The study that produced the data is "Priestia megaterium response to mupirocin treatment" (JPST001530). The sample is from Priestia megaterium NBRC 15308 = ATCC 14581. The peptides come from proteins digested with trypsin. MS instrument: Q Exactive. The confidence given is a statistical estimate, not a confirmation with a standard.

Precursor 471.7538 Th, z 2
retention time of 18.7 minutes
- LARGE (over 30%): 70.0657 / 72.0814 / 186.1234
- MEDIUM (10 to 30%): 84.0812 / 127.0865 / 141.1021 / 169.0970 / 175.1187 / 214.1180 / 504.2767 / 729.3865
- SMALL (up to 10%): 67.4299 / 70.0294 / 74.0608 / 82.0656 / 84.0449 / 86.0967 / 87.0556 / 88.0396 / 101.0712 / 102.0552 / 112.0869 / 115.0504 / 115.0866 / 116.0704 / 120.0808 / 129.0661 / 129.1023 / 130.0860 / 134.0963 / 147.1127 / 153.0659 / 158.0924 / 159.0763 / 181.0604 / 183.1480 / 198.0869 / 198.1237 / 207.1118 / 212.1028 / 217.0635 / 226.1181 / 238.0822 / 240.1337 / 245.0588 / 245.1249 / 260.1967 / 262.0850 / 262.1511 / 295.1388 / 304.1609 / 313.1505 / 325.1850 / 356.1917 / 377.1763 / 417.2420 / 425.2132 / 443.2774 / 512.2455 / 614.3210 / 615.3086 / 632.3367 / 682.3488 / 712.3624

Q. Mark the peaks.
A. 175.1187 [y1], 304.1609 [y2], 417.2420 [y3], 504.2767 [y4], 632.3367 [y5], 729.3865 [y6], 214.1180 [b2], 158.0924 [y1-NH3], 614.3210 [y5-H2O], 615.3086 [y5-NH3], 712.3624 [y6-NH3], 356.1917 [y6-H2O^2], 87.0556 [a1], 186.1234 [a2], 198.1237 [int. PQ-CO], 226.1181 [int. PQ], 295.1388 [int. PQS-H2O], 313.1505 [int. PQS], 325.1850 [int. VPQ], 70.0657 [imm(P)], 72.0814 [imm(V)], 84.0449 [imm(E-H2O)], 86.0967 [imm(L/I)], 101.0712 [imm(Q)], 102.0552 [imm(E)], 112.0869 [imm(R-NH3)]

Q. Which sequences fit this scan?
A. NVPQSIER
Probability: 99%
Lower-ranked matches: -